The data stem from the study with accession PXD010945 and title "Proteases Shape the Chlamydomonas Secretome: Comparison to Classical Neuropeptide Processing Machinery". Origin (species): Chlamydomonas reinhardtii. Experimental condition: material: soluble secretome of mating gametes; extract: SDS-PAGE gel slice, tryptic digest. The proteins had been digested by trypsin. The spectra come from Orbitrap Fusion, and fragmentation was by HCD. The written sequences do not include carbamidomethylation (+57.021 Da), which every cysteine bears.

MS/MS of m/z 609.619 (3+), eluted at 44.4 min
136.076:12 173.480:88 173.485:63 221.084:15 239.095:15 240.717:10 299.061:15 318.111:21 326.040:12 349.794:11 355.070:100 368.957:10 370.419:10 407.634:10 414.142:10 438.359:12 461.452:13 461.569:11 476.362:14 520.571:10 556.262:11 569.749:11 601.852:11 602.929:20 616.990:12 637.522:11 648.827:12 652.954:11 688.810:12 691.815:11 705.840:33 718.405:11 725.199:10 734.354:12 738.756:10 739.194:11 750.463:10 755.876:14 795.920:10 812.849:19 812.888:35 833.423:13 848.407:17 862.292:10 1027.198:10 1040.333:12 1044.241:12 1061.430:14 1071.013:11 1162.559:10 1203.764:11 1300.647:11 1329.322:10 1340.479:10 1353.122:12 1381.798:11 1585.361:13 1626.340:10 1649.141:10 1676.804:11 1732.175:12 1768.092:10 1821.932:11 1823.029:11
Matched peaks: 705.840 -> y12++; 812.888 -> y14++; 848.407 -> y15++; 318.111 -> b3
Peptide call: MADVDGNGHIDREELR
Conf.: fairly high
Calculated monoisotopic mass: 1825.8377 Da; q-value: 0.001; Protein: Calmodulin (CHLRE_03g202950v5, A0A2K3DZB3); Residues: 60-75; Order taken from the database: D5-R16